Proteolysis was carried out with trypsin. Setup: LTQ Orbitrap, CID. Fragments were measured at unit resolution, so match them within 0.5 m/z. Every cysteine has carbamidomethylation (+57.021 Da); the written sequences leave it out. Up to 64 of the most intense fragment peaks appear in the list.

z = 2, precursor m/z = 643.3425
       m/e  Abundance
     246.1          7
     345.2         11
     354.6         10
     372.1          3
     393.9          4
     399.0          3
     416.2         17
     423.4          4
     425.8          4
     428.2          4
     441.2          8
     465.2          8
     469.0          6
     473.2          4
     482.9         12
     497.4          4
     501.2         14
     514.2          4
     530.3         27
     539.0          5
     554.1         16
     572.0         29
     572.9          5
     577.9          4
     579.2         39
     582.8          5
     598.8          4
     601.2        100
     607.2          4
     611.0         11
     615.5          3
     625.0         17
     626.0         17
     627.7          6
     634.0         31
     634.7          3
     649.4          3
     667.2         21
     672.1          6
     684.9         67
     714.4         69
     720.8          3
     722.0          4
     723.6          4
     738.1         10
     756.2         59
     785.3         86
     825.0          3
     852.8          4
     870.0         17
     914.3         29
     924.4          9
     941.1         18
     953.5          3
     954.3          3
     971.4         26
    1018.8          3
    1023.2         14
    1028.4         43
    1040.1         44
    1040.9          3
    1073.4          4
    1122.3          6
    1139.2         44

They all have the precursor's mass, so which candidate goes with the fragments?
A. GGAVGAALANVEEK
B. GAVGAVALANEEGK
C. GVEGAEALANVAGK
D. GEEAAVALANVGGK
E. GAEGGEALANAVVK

GAEGGEALANAVVK, choice E.

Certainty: 0.99
Assignments:
  246.1 y2
  345.2 y3
  416.2 y4
  530.3 y5
  601.2 y6
  714.4 y7
  785.3 y8
  914.3 y9
  971.4 y10
  1028.4 y11
  579.2 y12^2+
  372.1 b5
  501.2 b6
  572.0 b7
  684.9 b8
  756.2 b9
  870.0 b10
  941.1 b11
  1040.1 b12
  1139.2 b13
  954.3 y10-17
  482.9 b6-18
  554.1 b7-18
  667.2 b8-18
  738.1 b9-18
  1023.2 b12-17
  1122.3 b13-17
  634.0 p-18^2+
  572.9 b7 iso1